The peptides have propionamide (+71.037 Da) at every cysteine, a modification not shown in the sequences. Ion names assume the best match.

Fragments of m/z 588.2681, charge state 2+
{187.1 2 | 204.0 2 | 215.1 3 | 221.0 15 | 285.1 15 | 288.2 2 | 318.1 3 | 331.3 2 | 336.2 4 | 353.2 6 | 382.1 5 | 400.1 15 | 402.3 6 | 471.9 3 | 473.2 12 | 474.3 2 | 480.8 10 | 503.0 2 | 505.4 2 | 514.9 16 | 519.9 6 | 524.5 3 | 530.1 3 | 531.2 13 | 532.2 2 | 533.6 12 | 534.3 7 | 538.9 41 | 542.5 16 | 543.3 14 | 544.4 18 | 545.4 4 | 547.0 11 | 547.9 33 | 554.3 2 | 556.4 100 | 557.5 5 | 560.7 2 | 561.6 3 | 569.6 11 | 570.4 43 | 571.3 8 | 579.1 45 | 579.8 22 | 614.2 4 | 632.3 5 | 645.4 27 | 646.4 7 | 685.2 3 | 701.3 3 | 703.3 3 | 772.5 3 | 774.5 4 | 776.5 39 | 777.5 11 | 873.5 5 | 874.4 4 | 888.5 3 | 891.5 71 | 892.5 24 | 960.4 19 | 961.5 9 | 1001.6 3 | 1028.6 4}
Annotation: 288.2 y2, 402.3 y3, 473.2 y4, 544.4 y5, 645.4 y6, 776.5 y7, 891.5 y8, 1028.6 y9, 514.9 y9²⁺, 285.1 b2, 400.1 b3, 531.2 b4, 632.3 b5, 703.3 b6, 774.5 b7, 888.5 b8, 1001.6 b9, 873.5 y8-H2O, 382.1 b3-H2O, 614.2 b5-H2O, 685.2 b6-H2O, 579.1 precursor-H2O²⁺, 474.3 y4 isotope, 532.2 b4 isotope, 545.4 y5 isotope, 646.4 y6 isotope, 777.5 y7 isotope, 892.5 y8 isotope
Leading candidate: M[+15.9949]HDMTAANLR
ID confidence: 99%
PTMs: oxidation on M1
Chemical formula: C46H78N16O16S2
Measured neutral mass: 1174.522 Da
Order taken from the database: none

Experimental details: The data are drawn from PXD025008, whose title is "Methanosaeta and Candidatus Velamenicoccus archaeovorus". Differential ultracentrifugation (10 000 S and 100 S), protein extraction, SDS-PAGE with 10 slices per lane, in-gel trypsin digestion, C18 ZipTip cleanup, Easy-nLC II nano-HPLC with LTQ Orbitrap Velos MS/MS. Conditions of this sample: run type: fraction series; organism: Methanosaeta and Candidatus Velamenicoccus archaeovorus (enrichment culture); material: cells; medium: methanogenic medium with limonene as carbon source; extract: 10 000 S pellet (10kS cells); fraction: gel slice 10. Proteolysis was carried out with trypsin. Fragmentation: CID; instrument: LTQ Orbitrap Velos. Fragment m/z values are accurate only to about 0.5.